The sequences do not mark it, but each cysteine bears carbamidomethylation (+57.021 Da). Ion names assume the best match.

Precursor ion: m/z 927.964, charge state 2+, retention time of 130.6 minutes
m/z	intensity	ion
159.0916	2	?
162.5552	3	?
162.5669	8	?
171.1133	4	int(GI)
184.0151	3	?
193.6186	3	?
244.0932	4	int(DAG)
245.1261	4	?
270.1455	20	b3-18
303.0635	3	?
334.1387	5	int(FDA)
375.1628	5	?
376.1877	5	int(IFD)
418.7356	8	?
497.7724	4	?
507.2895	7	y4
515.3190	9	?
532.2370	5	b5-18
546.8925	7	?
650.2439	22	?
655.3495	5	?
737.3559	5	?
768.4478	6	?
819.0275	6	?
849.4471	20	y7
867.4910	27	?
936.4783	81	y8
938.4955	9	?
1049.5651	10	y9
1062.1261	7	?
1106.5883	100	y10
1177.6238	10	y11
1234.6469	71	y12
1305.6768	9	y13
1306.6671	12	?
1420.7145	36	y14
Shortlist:
  SSIFDAGAGISLNDNFVK [0.99]
Matched intensity: 71%
Bond coverage: 9 of 17
Precursor neutral mass: 1853.913 Da
Order not shown by the fragments: S1-F4, L12-D14, N15-K18

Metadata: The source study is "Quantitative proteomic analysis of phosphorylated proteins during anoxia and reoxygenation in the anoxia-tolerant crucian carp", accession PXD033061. The analysed material came from Carassius carassius. Sample conditions: material: brain; extract: phosphopeptides (TiO2 enrichment). The enzyme used for digestion was trypsin. Tandem mass spectra were obtained on Q Exactive.